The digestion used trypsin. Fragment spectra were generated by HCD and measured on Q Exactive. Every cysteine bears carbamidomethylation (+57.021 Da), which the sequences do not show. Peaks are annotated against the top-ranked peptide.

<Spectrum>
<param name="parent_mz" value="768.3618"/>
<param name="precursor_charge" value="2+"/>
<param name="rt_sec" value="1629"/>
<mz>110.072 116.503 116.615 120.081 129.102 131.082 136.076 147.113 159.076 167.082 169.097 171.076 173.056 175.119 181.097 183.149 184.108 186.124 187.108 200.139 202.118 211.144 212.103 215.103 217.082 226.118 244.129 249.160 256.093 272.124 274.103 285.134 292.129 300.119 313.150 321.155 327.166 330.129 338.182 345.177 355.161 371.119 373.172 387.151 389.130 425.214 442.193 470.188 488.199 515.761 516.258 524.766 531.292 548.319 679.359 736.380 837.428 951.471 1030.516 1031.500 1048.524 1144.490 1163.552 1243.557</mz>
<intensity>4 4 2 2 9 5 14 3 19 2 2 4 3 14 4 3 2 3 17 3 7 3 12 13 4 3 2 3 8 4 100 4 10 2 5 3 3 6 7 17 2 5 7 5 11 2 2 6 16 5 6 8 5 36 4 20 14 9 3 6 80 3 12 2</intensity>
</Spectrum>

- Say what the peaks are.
  y(1)	175.119
y(2)	338.182
y(4)	548.319
y(5)	679.359
y(6)	736.380
y(7)	837.428
y(8)	951.471
y(9)	1048.524
y(9)(2+)	524.766
y(10)	1163.552
b(2)	159.076
b(3)	274.103
b(4)	373.172
b(5)	488.199
y(2)-NH3	321.155
y(4)-NH3	531.292
y(9)-H2O	1030.516
y(9)-NH3	1031.500
y(9)-H2O(2+)	515.761
y(9)-NH3(2+)	516.258
b(3)-H2O	256.093
b(4)-H2O	355.161
b(5)-H2O	470.188
a(2)	131.082
a(4)	345.177
int(GD)	173.056
int(PI-CO)	183.149
int(PN-CO)	184.108
int(DV-CO)	187.108
int(PI)	211.144
int(PN)	212.103
int(DV)	215.103
int(GDV)	272.124
int(PNT)	313.150
int(DVD)	330.129
int(GDVD)	387.151
Imm-Y	136.076

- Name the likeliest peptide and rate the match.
  TGDVDPNTGMPIYR
Confidence: high

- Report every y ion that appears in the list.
  y1, y2, y4, y5, y6, y7, y8, y9 and y10.

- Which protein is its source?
  TonB-dependent iron-siderophore receptor (VSAL_I0137, B6EP95), residues 556 to 569.